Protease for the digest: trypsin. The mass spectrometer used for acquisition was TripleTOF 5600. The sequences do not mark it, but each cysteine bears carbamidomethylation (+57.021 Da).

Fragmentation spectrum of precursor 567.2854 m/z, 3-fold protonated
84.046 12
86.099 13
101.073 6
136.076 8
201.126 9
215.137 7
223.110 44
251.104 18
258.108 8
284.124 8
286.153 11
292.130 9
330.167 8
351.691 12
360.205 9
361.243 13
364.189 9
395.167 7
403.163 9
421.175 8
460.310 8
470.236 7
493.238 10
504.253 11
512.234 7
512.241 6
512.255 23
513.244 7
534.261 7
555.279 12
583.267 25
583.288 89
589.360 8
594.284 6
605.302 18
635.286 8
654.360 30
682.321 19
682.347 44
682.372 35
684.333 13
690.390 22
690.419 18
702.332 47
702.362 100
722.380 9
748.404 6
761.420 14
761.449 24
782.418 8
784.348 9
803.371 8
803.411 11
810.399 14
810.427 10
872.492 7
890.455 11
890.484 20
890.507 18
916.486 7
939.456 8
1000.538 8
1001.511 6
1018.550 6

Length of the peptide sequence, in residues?
Its length is 14 residues.

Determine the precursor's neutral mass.
The calculation (m/z − 1.00728) × 3 returns 1698.834 Da.

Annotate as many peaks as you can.
- immonium E-18, 84.046
- immonium L/I, 86.099
- immonium Y, 136.076
- a2, 223.110
- b2, 251.104
- b3, 364.189
- internal EYQ-18, 403.163
- internal EYQ, 421.175
- b4, 493.238
- y4, 504.253
- internal IEYQ, 534.261
- y5, 605.302
- y6-18, 684.333
- y6, 702.362
- b6, 784.348
- y7, 803.411
- y8, 916.486

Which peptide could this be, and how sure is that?
SYIEYQLTPTNTNR (0.99)

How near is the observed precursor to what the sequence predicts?
m/z calculated: 567.2810. Resulting error: +7.7 ppm.

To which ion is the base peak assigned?
It is y6 at m/z 702.362: the last 6 residues (PTNTNR), charge 1+.

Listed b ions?
b2, b3, b4 and b6.